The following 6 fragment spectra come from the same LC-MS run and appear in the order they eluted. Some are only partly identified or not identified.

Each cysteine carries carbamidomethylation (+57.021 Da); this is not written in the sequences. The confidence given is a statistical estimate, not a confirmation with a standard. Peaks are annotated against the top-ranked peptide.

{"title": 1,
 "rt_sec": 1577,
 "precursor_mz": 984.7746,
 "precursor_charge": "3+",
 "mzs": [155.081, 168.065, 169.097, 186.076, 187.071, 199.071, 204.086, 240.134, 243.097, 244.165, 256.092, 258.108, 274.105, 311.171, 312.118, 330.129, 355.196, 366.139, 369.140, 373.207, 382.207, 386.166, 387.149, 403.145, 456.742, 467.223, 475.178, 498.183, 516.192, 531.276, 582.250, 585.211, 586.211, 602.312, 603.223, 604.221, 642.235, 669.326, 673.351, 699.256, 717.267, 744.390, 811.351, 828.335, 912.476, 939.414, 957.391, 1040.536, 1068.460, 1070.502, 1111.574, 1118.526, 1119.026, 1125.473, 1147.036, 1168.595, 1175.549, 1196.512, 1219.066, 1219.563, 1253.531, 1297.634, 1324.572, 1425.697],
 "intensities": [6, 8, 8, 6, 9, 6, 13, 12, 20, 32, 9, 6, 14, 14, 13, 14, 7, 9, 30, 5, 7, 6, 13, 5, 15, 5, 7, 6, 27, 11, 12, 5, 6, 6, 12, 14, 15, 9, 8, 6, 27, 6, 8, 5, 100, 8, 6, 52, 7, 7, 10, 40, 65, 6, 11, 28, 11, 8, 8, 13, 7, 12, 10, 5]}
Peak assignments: 244.165 is y2 +PK, 373.207 is y3 +E, 531.276 is y5 +SA, 602.312 is y6 +A, 673.351 is y7 +A, 744.390 is y8 +A, 912.476 is y10 +PA, 456.742 is y10^2, 1040.536 is y12 +GA, 1111.574 is y13 +A, 1168.595 is y14 +G, 1297.634 is y15 +E, 1425.697 is y17 +GA, 1118.526 is y26^2, 1147.036 is y27^2 +G, 1175.549 is y28^2 +G, 1219.066 is y29^2 +S, 243.097 is b2 +[+42.0106]-AE, 330.129 is b3 +S, 387.149 is b4 +G, 516.192 is b5 +E, 603.223 is b6 +S, 717.267 is b8 +GG, 355.196 is y3-H2O, 312.118 is b3-H2O, 369.140 is b4-H2O, 498.183 is b5-H2O, 585.211 is b6-H2O, 642.235 is b7-H2O, 699.256 is b8-H2O, 155.081 is int. GP, 169.097 is int. AP, 187.071 is int. GE, 240.134 is int. APA, 256.092 is int. ESG-H2O, 258.108 is int. GAE, 274.105 is int. ESG, 311.171 is int. APAA, 382.207 is int. PAAAA, 403.145 is int. ESGE, 467.223 is int. PPGSQ, 582.250 is int. PPGSQD, 1119.026 is y26^2+i, 1219.563 is y29^2+i
Match: [+42.0106]-AESGESGGPPGSQDSAAGAEGAGAPAAAASAEPK
P(correct): 99%
Modified residues: acetylation on the N-terminus
Backbone bonds with an ion: 19 of 33

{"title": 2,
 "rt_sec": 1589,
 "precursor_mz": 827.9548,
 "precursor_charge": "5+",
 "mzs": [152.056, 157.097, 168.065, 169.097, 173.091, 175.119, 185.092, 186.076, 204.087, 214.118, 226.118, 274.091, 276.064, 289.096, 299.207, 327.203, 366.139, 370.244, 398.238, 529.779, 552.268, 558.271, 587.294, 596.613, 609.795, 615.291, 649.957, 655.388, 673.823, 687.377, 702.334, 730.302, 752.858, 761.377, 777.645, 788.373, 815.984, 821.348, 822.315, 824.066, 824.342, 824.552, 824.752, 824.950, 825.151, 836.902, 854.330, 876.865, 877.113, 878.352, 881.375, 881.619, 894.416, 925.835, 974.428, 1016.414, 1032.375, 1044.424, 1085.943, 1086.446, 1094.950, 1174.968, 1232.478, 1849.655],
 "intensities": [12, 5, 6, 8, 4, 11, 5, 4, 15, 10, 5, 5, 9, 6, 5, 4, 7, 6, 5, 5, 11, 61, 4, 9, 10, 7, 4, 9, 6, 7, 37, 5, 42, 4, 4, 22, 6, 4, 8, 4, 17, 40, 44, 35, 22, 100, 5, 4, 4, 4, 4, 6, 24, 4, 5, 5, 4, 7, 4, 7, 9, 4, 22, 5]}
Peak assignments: 175.119 is y1 +R, 655.388 is y7, 529.779 is y10^2 +SCR, 609.795 is y11^2 +C, 673.823 is y12^2 +Q, 702.334 is y13^2 +G, 752.858 is y14^2 +T, 788.373 is y15^2 +A, 836.902 is y16^2 +P, 558.271 is y16^3, 894.416 is y17^2 +D, 596.613 is y17^3, 974.428 is y18^2 +C, 649.957 is y18^3, 157.097 is b2 +GV, 214.118 is b3 +G, 327.203 is b4 +L, 398.238 is b5 +A, 615.291 is b7 +GC, 1044.424 is b21^2, 1094.950 is b22^2 +T, 1174.968 is b23^2 +C, 1232.478 is b24^2 +D, 1085.943 is b22-H2O^2, 1086.446 is b22-NH3^2, 299.207 is a4, 370.244 is a5, 587.294 is a7, 824.552 is p-NH3^5, 169.097 is int. PA, 173.091 is int. AT, 185.092 is int. PS, 276.064 is int. CD, 289.096 is int. CQ, 824.752 is p-NH3^5+i, 824.950 is p-NH3^5+2i, 825.151 is p-NH3^5+3i
Match: GVGLAGCPSACQCNPHGSYGGTCDPATGQCSCRPGVGGLR
P(correct): 90%
Modified residues: only the fixed ones
Backbone bonds with an ion: 17 of 39

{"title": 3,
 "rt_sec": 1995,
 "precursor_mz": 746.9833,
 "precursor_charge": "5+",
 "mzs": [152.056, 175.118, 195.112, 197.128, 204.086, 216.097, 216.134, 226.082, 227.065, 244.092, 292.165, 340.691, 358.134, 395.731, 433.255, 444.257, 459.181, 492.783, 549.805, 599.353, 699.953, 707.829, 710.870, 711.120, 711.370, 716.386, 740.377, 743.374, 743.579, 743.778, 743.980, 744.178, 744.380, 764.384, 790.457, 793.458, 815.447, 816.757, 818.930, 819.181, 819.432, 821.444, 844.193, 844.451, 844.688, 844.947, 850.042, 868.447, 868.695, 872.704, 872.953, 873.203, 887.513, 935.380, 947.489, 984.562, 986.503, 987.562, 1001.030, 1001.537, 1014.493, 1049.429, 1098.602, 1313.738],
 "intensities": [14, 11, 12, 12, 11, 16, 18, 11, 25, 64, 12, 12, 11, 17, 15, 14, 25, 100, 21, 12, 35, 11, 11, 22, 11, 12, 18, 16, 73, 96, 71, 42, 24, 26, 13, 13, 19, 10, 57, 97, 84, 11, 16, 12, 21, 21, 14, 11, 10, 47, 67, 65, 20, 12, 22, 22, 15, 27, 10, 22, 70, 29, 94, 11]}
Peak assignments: 175.118 is y1 +R, 716.386 is y5, 815.447 is y6 +V, 1098.602 is y9 +PSV, 549.805 is y9^2, 1313.738 is y11 +SK, 816.757 is y23^3, 947.489 is y27^3, 244.092 is b2 +DQ, 358.134 is b3 +N, 459.181 is b4 +T, 226.082 is b2-H2O, 227.065 is b2-NH3, 216.097 is a2, 743.374 is p-H2O^5, 743.579 is p-NH3^5, 292.165 is int. PPP, 433.255 is int. PVVH, 743.778 is p-NH3^5+i, 743.980 is p-NH3^5+2i, 744.178 is p-NH3^5+3i
Match: DQNTPVVHPPPTPGSCGHGGVVNISKPSVVQLNWR
P(correct): 90%
Modified residues: only the fixed ones
Backbone bonds with an ion: 10 of 34

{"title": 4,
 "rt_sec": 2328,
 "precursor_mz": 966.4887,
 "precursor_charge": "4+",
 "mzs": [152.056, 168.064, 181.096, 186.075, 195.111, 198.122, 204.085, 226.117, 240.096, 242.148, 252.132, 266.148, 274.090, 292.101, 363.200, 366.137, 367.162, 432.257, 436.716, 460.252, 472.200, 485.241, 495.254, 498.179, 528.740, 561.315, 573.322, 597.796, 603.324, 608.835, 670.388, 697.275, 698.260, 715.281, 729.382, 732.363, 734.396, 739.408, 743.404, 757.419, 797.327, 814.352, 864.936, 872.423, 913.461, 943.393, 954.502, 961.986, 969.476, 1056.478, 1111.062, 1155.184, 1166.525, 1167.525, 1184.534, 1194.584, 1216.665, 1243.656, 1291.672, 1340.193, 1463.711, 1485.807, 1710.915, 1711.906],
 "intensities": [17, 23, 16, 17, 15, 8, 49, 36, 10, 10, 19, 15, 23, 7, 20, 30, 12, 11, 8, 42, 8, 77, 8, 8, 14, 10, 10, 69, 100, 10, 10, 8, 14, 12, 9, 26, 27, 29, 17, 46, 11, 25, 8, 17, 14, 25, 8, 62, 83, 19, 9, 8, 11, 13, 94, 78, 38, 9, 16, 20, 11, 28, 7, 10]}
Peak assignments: 603.324 is y5, 872.423 is y8 +PGD, 436.716 is y8^2, 969.476 is y9 +P, 485.241 is y9^2, 1194.584 is y11 +PQ, 597.796 is y11^2, 1463.711 is y14 +PTA, 732.363 is y14^2, 864.936 is y17^2 +PPA, 913.461 is y18^2 +P, 961.986 is y19^2 +P, 1291.672 is y26^2, 1340.193 is y27^2 +P, 715.281 is b6, 814.352 is b7 +V, 943.393 is b8 +E, 1056.478 is b9 +L, 1184.534 is b10 +Q, 240.096 is b2-NH3, 498.179 is b4-NH3, 697.275 is b6-H2O, 698.260 is b6-NH3, 797.327 is b7-NH3, 1166.525 is b10-H2O, 195.111 is int. PP, 198.122 is int. QP-CO, 226.117 is int. QP, 242.148 is int. LQ, 252.132 is int. PPG, 266.148 is int. PPA, 363.200 is int. PPPA, 367.162 is int. PPGD, 460.252 is int. PPPPA, 495.254 is int. PTAPQ, 1167.525 is b10-H2O+i
Match: QQEEEAVELQPPPPAPLSPPPPAPTAPQPPGDPLMSR
P(correct): 90%
Modified residues: none
Backbone bonds with an ion: 14 of 36

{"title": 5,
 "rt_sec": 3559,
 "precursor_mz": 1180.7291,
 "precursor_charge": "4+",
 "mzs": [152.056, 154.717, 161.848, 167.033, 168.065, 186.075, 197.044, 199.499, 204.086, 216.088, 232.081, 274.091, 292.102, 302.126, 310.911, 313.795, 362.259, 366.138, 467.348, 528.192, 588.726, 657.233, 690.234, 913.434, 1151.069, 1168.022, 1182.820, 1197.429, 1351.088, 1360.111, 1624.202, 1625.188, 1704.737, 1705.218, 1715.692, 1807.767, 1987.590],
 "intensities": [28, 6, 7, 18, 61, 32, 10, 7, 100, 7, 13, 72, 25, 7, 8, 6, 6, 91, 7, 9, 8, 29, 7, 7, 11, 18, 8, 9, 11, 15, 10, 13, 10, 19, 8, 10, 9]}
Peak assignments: none made
Match: unknown

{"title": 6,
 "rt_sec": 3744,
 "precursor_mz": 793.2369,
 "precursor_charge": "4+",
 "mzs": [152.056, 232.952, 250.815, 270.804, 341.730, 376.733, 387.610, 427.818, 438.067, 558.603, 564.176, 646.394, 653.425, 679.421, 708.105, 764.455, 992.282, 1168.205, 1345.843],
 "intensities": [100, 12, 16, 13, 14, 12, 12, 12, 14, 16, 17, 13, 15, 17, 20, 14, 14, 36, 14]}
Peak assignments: none made
Match: no confident match

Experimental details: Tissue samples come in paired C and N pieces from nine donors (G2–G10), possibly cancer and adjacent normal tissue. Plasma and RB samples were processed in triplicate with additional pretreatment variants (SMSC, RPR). Protein digestion was performed with trypsin. Fragmentation = HCD.